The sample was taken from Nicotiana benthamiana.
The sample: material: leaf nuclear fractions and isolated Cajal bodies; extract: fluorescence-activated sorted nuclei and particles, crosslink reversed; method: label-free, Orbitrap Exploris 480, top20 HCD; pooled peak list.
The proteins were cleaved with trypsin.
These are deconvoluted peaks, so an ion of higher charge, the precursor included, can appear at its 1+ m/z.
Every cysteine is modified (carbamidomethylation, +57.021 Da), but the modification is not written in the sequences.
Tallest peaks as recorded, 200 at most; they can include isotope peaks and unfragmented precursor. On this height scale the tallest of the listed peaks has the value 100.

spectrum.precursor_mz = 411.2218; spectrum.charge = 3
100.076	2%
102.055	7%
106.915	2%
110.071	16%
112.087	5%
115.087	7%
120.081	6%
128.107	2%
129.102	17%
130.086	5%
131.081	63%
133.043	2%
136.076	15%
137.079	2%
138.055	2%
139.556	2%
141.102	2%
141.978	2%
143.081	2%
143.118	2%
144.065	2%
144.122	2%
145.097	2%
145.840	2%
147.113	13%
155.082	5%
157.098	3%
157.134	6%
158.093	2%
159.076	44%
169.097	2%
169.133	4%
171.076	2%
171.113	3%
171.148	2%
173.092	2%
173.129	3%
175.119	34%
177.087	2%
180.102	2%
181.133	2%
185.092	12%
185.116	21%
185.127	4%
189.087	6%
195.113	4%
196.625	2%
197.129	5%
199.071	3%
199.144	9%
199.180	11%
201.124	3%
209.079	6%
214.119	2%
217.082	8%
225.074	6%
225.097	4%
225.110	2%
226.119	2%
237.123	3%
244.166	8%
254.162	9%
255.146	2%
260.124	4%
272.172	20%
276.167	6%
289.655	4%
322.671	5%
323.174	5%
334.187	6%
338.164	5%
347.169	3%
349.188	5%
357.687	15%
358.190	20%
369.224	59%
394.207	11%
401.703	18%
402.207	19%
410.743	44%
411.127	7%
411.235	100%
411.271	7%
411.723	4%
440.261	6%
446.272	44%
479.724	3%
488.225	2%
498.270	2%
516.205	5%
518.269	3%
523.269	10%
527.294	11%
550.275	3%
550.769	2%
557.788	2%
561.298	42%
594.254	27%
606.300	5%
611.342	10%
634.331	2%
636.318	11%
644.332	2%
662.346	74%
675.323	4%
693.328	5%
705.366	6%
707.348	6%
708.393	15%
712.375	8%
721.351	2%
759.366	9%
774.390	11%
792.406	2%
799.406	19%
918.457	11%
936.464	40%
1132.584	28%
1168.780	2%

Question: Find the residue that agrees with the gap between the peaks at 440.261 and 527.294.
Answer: The interval measures 87.033 and matches serine (S), residue mass 87.032.

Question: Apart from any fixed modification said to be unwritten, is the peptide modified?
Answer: No reportable modification.

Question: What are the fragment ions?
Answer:
- 175.119: y1+ +R
- 272.172: y2+ +P
- 369.224: y3+ +P
- 185.116: y3++
- 440.261: y4+ +A
- 527.294: y5+ +S
- 712.375: y8+ +GGA
- 799.406: y9+ +S
- 936.464: y10+ +H
- 518.269: y11++ +V
- 1132.584: y12+ +P
- 197.129: b2+ +VP
- 634.331: b7+
- 705.366: b8+ +A
- 792.406: b9+ +S
- 158.093: y1-NH3+
- 254.162: y2-H2O+
- 255.146: y2-NH3+
- 918.457: y10-H2O+
- 557.788: y12-H2O++
- 774.390: b9-H2O+
- 169.133: a2+
- 334.187: PVH internal
- 110.071: immonium H
- 112.087: immonium R-NH3

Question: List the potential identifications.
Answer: VPVHSGGASAPPR - 99%